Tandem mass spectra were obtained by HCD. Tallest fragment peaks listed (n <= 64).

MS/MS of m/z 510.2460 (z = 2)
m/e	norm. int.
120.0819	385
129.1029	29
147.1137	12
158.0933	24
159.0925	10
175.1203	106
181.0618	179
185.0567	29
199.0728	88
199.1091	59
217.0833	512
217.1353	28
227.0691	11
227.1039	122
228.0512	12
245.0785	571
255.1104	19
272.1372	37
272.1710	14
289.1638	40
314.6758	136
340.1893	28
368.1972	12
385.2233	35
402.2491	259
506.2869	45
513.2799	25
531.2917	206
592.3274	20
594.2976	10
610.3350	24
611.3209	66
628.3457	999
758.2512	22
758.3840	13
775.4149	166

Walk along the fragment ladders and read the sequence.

The 2+ precursor ion, m/z 510.2460, has neutral mass 1018.477 Da.

y ladder (C-terminus first), start = water + proton (19.018):
y1 175.1203: +156.1025 = R
y2 289.1638: +114.0435 = N
y3 402.2491: +113.0853 = L/I
y4 531.2917: +129.0426 = E
y5 628.3457: +97.0540 = P
y6 775.4149: +147.0692 = F
Interval from the last y ion to the full peptide (MH+): 244.07 = possibly D + E, or M(+15.99) + P (order not shown)

The steps fix {244.07}FPELNR, where a mass stands for residues that they leave open. Any L could be I.

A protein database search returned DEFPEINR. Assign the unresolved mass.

DE accounts for the 244.07 gap (calc. 244.070).
Its calculated mass is 1018.472 Da, and the precursor gives 1018.477.

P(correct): 0.99
Peaks accounted for:
175.12,y1
289.16,y2
402.25,y3
531.29,y4
628.35,y5
314.68,y5^2+
775.41,y6
245.08,b2
158.09,y1-17
272.14,y2-17
385.22,y3-17
513.28,y4-18
610.34,y5-18
611.32,y5-17
758.38,y6-17
227.07,b2-18
217.08,a2
199.11,internal-PE-28
227.10,internal-PE
340.19,internal-PEI
120.08,immonium F